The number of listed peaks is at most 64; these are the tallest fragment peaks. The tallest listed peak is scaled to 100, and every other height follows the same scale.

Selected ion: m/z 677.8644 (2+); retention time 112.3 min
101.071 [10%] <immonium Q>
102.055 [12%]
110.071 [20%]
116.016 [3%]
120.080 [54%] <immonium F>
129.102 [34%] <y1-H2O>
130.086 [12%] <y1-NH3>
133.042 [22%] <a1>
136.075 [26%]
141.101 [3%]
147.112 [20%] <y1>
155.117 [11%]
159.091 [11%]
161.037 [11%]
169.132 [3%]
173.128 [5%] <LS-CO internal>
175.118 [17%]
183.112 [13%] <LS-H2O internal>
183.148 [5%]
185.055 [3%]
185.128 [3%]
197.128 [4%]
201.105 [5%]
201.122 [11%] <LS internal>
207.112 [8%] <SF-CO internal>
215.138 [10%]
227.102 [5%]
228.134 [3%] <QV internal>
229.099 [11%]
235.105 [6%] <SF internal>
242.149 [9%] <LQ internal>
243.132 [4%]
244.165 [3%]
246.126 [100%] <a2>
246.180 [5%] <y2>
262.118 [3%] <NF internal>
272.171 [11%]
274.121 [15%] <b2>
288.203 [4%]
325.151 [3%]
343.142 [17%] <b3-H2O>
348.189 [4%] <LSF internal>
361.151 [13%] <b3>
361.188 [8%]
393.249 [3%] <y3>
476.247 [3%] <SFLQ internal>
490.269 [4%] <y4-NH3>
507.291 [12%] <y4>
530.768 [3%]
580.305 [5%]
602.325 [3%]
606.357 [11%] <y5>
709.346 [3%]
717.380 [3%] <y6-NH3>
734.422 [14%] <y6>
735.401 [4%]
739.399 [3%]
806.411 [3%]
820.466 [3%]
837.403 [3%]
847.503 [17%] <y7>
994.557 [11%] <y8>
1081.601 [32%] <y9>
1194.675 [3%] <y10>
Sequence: C[Carbamidomethyl]LSFLQVNFVK
Probability: 99%
Other contenders: -
PTMs: carbamidomethylation on C1; Calculated mass: 1353.7115 Da; Error: +2.0 ppm; Intensity explained: 68%; Bond coverage: 10 of 10; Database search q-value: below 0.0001; Species: Mytilus edulis; Neutral mass: 1353.714 Da; Stretches of unproven order: none

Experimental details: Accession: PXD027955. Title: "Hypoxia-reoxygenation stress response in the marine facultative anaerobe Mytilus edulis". Species sampled: Mytilus edulis. Sample conditions: material: digestive gland mitochondria; extract: phosphoprotein enrichment; treatment: normoxic control. Digest: trypsin. Which instrument? Q Exactive.